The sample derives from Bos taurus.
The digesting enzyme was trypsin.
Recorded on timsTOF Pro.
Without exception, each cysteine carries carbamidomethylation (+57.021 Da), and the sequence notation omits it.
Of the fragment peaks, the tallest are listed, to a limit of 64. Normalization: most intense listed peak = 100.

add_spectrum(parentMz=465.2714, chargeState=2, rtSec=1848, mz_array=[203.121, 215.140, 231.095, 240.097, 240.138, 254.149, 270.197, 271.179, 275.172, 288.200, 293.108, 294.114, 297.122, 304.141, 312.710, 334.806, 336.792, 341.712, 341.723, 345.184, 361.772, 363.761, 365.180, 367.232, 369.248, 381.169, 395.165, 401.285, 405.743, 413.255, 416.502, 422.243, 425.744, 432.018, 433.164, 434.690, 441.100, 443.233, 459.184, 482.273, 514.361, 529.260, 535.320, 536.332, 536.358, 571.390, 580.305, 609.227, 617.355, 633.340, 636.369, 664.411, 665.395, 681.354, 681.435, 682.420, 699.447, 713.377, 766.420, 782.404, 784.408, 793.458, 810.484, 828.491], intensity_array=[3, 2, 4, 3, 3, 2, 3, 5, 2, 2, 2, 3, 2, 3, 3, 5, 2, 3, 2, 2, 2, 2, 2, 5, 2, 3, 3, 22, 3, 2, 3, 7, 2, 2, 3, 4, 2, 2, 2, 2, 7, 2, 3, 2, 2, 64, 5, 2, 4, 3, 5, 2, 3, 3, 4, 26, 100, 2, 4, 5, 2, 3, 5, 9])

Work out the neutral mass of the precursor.
Neutral mass: 928.528 Da; formula: (m/z − 1.00728) × 2.

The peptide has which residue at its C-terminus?
Residue: arginine (R).

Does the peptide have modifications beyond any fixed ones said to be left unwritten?
No, none.

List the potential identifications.
TEQGLLLR [very strong]

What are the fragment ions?
m/z 231.10: b2
m/z 271.18: y2-NH3
m/z 288.20: y2
m/z 341.71: y6-NH3^2+
m/z 401.29: y3
m/z 405.74: y7-H2O^2+
m/z 514.36: y4
m/z 529.26: b5
m/z 571.39: y5
m/z 682.42: y6-NH3
m/z 699.45: y6
m/z 810.48: y7-H2O
m/z 828.49: y7

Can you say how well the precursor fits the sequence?
The theoretical value, m/z 465.2744, yields a relative error of -6.4 ppm.

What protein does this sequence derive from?
Semaphorin 3A (SEMA3A, A0A3Q1MQE8), residues 688 to 695 (not unique: other genes encoding it, 1).

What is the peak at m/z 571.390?
Assignment for m/z 571.390: y5, i.e. the last 5 residues (GLLLR), charge 1+.

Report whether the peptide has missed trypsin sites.
The peptide contains none.